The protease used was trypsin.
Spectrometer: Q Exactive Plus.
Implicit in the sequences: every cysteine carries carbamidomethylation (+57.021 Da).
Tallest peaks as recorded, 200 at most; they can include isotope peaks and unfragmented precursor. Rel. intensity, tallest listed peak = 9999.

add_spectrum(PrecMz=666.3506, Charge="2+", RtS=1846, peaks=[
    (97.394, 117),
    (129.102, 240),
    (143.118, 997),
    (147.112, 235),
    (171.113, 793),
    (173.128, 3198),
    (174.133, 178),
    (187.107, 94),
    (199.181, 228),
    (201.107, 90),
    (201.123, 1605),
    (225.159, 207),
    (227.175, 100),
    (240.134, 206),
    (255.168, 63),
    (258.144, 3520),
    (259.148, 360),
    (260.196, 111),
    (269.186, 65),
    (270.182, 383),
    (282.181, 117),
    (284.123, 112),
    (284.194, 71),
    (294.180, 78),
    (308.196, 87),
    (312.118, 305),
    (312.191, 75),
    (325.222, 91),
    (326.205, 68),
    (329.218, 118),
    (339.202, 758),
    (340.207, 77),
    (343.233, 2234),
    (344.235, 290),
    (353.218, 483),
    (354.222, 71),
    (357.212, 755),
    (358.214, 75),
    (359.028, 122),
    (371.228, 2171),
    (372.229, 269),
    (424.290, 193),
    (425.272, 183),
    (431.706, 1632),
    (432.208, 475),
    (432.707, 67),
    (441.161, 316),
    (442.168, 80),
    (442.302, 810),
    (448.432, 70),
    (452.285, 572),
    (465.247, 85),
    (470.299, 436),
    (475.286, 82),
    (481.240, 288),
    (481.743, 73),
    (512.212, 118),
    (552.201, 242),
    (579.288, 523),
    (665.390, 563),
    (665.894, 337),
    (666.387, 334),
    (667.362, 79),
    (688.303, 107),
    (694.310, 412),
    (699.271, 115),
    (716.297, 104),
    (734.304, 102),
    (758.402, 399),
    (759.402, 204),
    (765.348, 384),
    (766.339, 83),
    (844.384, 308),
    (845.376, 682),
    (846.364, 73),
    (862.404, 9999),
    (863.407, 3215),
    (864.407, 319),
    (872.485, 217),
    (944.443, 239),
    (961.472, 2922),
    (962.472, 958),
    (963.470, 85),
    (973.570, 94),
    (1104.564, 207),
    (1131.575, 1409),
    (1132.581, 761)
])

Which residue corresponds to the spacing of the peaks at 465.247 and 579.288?
Peak-to-peak difference 114.041; matches asparagine (N), residue mass 114.043.

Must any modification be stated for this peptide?
No, none.

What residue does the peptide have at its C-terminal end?
K, that is, lysine.

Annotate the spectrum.
147.112 y1 | 294.180 y2 | 465.247 y4 | 579.288 y5 | 694.310 y6 | 765.348 y7 | 862.404 y8 | 431.706 y8 2+ | 961.472 y9 | 481.240 y9 2+ | 1131.575 y11 | 201.123 b2 | 258.144 b3 | 371.228 b4 | 470.299 b5 | 129.102 y1-H2O | 844.384 y8-H2O | 845.376 y8-NH3 | 944.443 y9-NH3 | 240.134 b3-H2O | 353.218 b4-H2O | 452.285 b5-H2O | 173.128 a2 | 343.233 a4 | 442.302 a5 | 143.118 internal-IG-CO | 171.113 internal-IG | 270.182 internal-GIV | 284.123 internal-PAD | 284.194 internal-IGI | 512.212 internal-PADNN | 174.133 a2 isotope | 259.148 b3 isotope | 344.235 a4 isotope | 354.222 b4-H2O isotope | 372.229 b4 isotope | 432.208 y8 2+ isotope | 432.707 y8 2+ 2nd isotope | 481.743 y9 2+ isotope | 863.407 y8 isotope | 864.407 y8 2nd isotope | 962.472 y9 isotope | 963.470 y9 2nd isotope | 1132.581 y11 isotope

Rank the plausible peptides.
SIGIVPADNNGFK
Probability: 99%
Also possible: none

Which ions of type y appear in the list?
y1, y2, y4, y5, y6, y7, y8, y9 and y11.

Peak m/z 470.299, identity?
What appears at m/z 470.299 is b5, namely the first 5 residues (SIGIV), charge 1+.